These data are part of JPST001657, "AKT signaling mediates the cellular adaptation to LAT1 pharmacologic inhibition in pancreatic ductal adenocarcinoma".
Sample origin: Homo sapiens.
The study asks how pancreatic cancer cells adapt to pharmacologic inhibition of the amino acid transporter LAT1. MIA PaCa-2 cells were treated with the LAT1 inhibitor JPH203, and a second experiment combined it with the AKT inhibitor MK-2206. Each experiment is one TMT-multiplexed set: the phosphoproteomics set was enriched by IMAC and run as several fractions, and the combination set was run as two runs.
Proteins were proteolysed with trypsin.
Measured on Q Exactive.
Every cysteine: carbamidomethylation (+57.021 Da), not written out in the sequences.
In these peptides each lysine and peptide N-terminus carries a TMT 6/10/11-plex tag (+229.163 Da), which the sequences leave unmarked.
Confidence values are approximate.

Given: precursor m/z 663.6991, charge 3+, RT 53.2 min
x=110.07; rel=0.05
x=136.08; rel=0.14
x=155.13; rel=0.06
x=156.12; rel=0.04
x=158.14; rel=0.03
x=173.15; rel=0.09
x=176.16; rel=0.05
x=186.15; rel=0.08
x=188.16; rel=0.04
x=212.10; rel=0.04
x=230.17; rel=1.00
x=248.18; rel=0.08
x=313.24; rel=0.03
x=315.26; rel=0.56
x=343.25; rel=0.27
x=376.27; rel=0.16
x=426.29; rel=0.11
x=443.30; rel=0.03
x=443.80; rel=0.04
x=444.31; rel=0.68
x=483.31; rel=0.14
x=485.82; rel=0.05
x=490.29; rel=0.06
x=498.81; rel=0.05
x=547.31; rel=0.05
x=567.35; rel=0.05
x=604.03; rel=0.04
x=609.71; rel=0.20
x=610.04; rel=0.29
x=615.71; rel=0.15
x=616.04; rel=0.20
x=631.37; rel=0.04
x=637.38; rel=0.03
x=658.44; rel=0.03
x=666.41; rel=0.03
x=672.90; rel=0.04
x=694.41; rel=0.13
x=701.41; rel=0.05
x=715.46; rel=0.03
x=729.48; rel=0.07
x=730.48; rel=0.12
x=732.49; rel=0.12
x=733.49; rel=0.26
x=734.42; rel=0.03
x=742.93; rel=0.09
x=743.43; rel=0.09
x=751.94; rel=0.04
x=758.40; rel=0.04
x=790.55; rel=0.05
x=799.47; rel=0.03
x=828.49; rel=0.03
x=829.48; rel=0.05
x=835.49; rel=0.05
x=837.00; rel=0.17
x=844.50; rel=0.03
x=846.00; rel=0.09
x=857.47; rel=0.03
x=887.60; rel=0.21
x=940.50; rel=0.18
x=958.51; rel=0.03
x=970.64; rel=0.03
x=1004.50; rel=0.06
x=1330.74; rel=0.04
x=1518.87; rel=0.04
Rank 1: IM(ox)GPNYT(ph)PGKK
Match confidence: 99%
Error: -1.0 ppm
Intensity explained: 54%
Source protein: Elongation factor 2 (EEF2, P13639)
Protein's organism: Homo sapiens
Measured neutral mass: 1988.075 Da
Labelled peaks: {"136.08": "immonium Y", "230.17": "cleaved tag", "315.26": "a1", "343.25": "b1", "376.27": "y1", "426.29": "b2-CH4SO", "444.31": "y4++", "483.31": "b3-CH4SO", "485.82": "y5-H3PO4++", "490.29": "b2", "547.31": "b3", "567.35": "y6-H3PO4++", "672.90": "y8-H3PO4++", "694.41": "b5-CH4SO", "701.41": "y9-H3PO4++", "758.40": "b5", "790.55": "y3", "857.47": "b6-CH4SO", "887.60": "y4", "970.64": "y5-H3PO4", "1004.50": "b7-H3PO4"}